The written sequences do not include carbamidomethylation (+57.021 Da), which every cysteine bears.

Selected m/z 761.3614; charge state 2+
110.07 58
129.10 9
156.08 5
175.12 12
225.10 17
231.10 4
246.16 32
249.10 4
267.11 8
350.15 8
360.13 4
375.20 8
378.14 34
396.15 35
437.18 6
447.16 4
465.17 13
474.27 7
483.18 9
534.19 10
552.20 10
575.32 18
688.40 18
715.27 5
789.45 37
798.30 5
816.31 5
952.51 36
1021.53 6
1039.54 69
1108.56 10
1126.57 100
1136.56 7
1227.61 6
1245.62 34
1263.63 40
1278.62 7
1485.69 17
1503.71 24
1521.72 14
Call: EEHSSYTLTVEAR
Match probability: 99%
Next best: none
Mods: none
Calculated mass: 1520.7107 Da
Precursor error: -1.6 ppm
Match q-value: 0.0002
Measured neutral mass: 1520.708 Da
Order not shown by the fragments: none
Interpreted peaks:
110.07 58 immonium H
129.10 9 unknown
156.08 5 unknown
175.12 12 y1
225.10 17 int HS
231.10 4 a2
246.16 32 y2
249.10 4 int EH-H2O
267.11 8 int EH
350.15 8 unknown
360.13 4 unknown
375.20 8 y3
378.14 34 b3-H2O
396.15 35 b3
437.18 6 unknown
447.16 4 unknown
465.17 13 b4-H2O
474.27 7 y4
483.18 9 b4
534.19 10 unknown
552.20 10 b5-H2O
575.32 18 y5
688.40 18 y6
715.27 5 b6-H2O
789.45 37 y7
798.30 5 unknown
816.31 5 b7-H2O
952.51 36 y8
1021.53 6 y9-H2O
1039.54 69 y9
1108.56 10 y10-H2O
1126.57 100 y10
1136.56 7 unknown
1227.61 6 unknown
1245.62 34 y11-H2O
1263.63 40 y11
1278.62 7 unknown
1485.69 17 unknown
1503.71 24 unknown
1521.72 14 p

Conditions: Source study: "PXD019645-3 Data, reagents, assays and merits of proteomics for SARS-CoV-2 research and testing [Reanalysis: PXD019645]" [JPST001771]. Conditions of this sample: material: cells. Peptides were produced with trypsin as the protease. Mass spectrometer used: Orbitrap Fusion Lumos.